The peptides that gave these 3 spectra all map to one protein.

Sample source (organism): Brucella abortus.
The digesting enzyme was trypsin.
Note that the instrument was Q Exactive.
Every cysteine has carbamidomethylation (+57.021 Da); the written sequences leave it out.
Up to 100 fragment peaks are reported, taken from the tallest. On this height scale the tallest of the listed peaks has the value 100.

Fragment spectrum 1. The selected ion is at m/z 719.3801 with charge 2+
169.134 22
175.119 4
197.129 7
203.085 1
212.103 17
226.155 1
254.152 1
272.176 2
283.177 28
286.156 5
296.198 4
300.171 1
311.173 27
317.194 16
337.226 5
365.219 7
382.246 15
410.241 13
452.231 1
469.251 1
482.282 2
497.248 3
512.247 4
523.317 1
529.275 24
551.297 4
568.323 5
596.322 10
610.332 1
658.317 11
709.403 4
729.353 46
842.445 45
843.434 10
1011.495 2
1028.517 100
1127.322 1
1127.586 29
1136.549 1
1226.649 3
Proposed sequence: GGPVVWIAEPDAAR 99%
Explained peaks: 169.134 = int PV-CO; 175.119 = y1; 197.129 = int PV; 212.103 = b3; 254.152 = int GPV; 272.176 = int WI-CO; 283.177 = a4; 286.156 = int VW; 296.198 = int PVV; 300.171 = int WI; 311.173 = b4; 317.194 = y3; 382.246 = a5; 410.241 = b5; 512.247 = y5-NH3; 529.275 = y5; 568.323 = a6; 596.322 = b6; 658.317 = y6; 709.403 = b7; 729.353 = y7; 842.445 = y8; 1011.495 = y9-NH3; 1028.517 = y9; 1127.586 = y10; 1226.649 = y11

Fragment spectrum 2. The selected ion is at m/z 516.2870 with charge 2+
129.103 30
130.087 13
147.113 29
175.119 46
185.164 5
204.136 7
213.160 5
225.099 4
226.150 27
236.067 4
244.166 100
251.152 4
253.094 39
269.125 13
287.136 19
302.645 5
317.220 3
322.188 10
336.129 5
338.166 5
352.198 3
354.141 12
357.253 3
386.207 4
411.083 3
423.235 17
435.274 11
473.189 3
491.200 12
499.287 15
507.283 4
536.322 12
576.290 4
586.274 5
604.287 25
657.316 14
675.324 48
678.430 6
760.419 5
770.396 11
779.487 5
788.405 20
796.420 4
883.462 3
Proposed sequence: DHTHLAIPK 99%
Explained peaks: 129.103 = y1-H2O; 130.087 = y1-NH3; 147.113 = y1; 225.099 = a2; 244.166 = y2; 251.152 = int HL; 253.094 = b2; 302.645 = b5++; 322.188 = int HLA; 336.129 = b3-H2O; 338.166 = b6++; 352.198 = int THL; 354.141 = b3; 357.253 = y3; 423.235 = int THLA; 435.274 = int HLAI; 473.189 = b4-H2O; 491.200 = b4; 507.283 = prec-H2O++; 576.290 = a5; 586.274 = b5-H2O; 604.287 = b5; 657.316 = b6-H2O; 675.324 = b6; 678.430 = y6; 770.396 = b7-H2O; 779.487 = y7; 788.405 = b7

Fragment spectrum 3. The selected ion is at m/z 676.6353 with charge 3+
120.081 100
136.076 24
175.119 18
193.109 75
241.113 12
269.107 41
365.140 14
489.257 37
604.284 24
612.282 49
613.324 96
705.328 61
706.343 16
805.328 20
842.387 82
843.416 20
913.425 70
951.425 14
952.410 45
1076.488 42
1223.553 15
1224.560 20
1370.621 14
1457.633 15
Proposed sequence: HMNSTSFFYAHTDQWR 99%
Explained peaks: 120.081 = F immonium; 136.076 = Y immonium; 175.119 = y1; 241.113 = a2; 269.107 = b2; 365.140 = b3-H2O; 489.257 = y3; 604.284 = y4; 612.282 = y9++; 705.328 = y5; 805.328 = b7; 842.387 = y6; 913.425 = y7; 952.410 = b8; 1076.488 = y8; 1223.553 = y9; 1224.560 = y9 iso1; 1370.621 = y10; 1457.633 = y11

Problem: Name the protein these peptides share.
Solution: nitrate reductase (quinone) (narG, Q577B4).

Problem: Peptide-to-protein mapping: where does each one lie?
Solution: HMNSTSFFYAHTDQWR (606-621), DHTHLAIPK (984-992), GGPVVWIAEPDAAR (1116-1129).

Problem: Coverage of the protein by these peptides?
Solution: They cover 39 of 1244 residues (3%).